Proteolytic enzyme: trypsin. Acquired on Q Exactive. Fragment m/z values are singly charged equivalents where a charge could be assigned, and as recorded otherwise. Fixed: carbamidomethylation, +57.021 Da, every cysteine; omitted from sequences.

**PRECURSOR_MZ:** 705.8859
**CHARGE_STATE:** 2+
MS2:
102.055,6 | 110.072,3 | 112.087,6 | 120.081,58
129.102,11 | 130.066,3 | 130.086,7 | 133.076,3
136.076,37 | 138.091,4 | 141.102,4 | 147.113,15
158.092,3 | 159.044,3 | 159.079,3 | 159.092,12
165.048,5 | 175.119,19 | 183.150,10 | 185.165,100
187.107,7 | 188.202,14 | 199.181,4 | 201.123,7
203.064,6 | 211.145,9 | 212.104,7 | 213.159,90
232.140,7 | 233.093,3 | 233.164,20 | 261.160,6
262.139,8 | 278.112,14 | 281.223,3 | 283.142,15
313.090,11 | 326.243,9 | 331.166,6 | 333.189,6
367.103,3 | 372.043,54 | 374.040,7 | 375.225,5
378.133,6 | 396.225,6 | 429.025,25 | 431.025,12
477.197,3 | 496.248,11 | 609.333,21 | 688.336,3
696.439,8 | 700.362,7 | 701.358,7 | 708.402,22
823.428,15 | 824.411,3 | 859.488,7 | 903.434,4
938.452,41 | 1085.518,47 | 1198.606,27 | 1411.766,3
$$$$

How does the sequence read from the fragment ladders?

The 2+ precursor ion, m/z 705.8859, has neutral mass 1409.757 Da.

y series, C-terminal end first, starting from the mass of water plus a proton (19.018):
y1 175.119: +156.101 = R
y2 232.140: +57.021 = G
y3 333.189: +101.049 = T
y4 496.248: +163.059 = Y
y5 609.333: +113.085 = L/I
y6 708.402: +99.069 = V
y7 823.428: +115.026 = D
y8 938.452: +115.024 = D
y9 1085.518: +147.066 = F
y10 1198.606: +113.088 = L/I
MH+ - last y ion: 212.16 = perhaps L/I + V (order unknown)

From a start of one proton (1.007), the b ions read from the N-terminal end:
b2 213.159: +212.152 = perhaps L/I + V (order unknown)
b3 326.243: +113.084 = L/I

These steps get as far as [212.152]LFDDVLYTGR, leaving the gaps open. I and L are not distinguished.

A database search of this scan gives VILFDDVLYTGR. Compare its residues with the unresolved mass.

VI weighs 212.152, for the gap of 212.152.
The whole peptide comes to 1409.755 Da, against 1409.757 measured.

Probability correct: 99%
Fragment assignments: 112.087 is immonium R-NH3, 120.081 is immonium F, 136.076 is immonium Y, 158.092 is y1-NH3, 175.119 is y1, 185.165 is a2, 213.159 is b2, 232.140 is y2, 233.164 is internal LF-CO, 261.160 is internal LF, 326.243 is b3, 333.189 is y3, 477.197 is internal FDDV, 496.248 is y4, 609.333 is y5, 708.402 is y6, 823.428 is y7, 938.452 is y8, 1085.518 is y9, 1198.606 is y10